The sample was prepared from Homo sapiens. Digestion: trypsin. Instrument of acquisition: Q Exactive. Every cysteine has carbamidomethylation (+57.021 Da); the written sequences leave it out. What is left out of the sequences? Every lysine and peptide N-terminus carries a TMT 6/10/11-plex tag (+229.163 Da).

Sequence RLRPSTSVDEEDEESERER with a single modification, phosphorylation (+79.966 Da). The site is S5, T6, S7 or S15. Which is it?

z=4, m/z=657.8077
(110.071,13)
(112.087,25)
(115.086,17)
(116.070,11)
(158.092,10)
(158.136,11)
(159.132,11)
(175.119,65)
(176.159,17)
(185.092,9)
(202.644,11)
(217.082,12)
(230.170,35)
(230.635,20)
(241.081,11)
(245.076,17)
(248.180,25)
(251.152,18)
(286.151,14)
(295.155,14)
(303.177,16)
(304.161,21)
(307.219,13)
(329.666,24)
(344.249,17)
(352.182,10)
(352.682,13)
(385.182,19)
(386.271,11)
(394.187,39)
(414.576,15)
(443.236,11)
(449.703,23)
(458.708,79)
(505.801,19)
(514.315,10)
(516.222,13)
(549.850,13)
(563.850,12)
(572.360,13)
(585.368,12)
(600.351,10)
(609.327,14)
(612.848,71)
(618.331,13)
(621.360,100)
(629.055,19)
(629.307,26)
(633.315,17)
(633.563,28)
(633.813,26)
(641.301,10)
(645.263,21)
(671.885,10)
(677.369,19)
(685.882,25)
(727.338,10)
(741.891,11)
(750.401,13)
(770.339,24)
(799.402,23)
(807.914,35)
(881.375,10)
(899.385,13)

Looking at b9^2+ at 621.360, b10^2+ at 685.882 and b12^2+ at 807.914, the match is with S15, not with S7. Localization to S15 is in line with b9^2+ at 621.360, b10^2+ at 685.882 and b12^2+ at 807.914; localization to T6 is not. Compatible with b9^2+ at 621.360, b10^2+ at 685.882 and b12^2+ at 807.914: S15. Not compatible: S5. Site = S15; peptide = RLRPSTSVDEEDEES(+79.97)ERER.

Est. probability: 0.99
Marked peaks: 112.087 (R-NH3 immonium); 158.092 (y1-NH3); 175.119 (y1); 185.092 (PS internal); 217.082 (DE-CO internal); 230.170 (tag ion); 230.635 (y3^2+); 245.076 (DE internal); 286.151 (y2-H2O); 295.155 (y4^2+); 304.161 (y2); 329.666 (y5-H3PO4^2+); 386.271 (b1); 394.187 (y6-H3PO4^2+); 414.576 (b9^3+); 443.236 (y3-NH3); 458.708 (y7-H3PO4^2+); 505.801 (b7-NH3^2+); 514.315 (b7^2+); 516.222 (y8-H3PO4^2+); 563.850 (b8^2+); 612.848 (b9-NH3^2+); 621.360 (b9^2+); 633.315 (parent-H3PO4^4+); 633.563 (parent-H3PO4^4+ M+1); 633.813 (parent-H3PO4^4+ M+2); 645.263 (y10-H3PO4^2+); 677.369 (b10-NH3^2+); 685.882 (b10^2+); 741.891 (b11-NH3^2+); 750.401 (b11^2+); 799.402 (b12-NH3^2+); 807.914 (b12^2+)